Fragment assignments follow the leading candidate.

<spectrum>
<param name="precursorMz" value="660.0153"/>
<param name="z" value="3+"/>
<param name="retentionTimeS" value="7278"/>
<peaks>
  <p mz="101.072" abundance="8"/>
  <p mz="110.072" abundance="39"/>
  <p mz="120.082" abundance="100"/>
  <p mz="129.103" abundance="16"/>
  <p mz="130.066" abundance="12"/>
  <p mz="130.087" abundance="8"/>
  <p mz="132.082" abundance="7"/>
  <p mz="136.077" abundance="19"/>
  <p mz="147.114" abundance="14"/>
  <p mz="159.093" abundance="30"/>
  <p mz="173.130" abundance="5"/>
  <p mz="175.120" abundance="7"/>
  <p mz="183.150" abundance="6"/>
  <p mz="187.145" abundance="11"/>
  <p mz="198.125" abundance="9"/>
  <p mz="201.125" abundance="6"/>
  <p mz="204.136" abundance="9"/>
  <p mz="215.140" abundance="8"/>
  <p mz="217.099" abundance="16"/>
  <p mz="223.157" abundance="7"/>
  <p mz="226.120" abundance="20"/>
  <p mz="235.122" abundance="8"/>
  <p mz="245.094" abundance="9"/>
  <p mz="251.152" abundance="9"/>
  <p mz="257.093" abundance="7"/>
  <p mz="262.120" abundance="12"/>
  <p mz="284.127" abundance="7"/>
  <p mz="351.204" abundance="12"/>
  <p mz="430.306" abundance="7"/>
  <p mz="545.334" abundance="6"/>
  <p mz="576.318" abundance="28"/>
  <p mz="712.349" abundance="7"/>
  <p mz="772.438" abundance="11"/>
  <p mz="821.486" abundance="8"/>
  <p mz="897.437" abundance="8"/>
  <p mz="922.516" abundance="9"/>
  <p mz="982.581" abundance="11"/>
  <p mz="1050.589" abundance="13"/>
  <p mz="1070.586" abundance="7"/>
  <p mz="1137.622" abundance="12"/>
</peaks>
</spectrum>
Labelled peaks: 147.114 (y1) | 204.136 (y2) | 351.204 (y3) | 576.318 (y5) | 772.438 (y7) | 982.581 (y9) | 262.120 (b2) | 129.103 (y1-H2O) | 130.087 (y1-NH3) | 245.094 (b2-NH3) | 173.130 (internal-TV-CO) | 198.125 (internal-PQ-CO) | 201.125 (internal-TV) | 226.120 (internal-PQ) | 235.122 (internal-HP) | 101.072 (Q immonium) | 110.072 (H immonium) | 120.082 (F immonium) | 136.077 (Y immonium)
Candidate sequences:
- FNSYFTVHPLPVPQFGK (90%)
Calculated mass: 1977.0149 Da | Intensity explained: 63% | Backbone bonds with an ion: 7 of 16 | From protein: Frp6p (FRP6, Q5A4K0) | Protein positions: 245-261 | Organism: Candida albicans | Precursor neutral mass: 1977.024 Da | Order not fixed by the main ion series: F1-N2, S3-H8, P9-L10, P11-V12, P13-Q14

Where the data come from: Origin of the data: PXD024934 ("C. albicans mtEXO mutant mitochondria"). The sample was prepared from Candida albicans. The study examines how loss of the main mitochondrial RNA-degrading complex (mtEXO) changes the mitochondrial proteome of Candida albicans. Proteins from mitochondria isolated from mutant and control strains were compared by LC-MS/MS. Sample details: material: isolated mitochondria; extract: FASP trypsin digest. The digest was prepared with trypsin. Recorded with HCD fragmentation (instrument: LTQ Orbitrap Elite).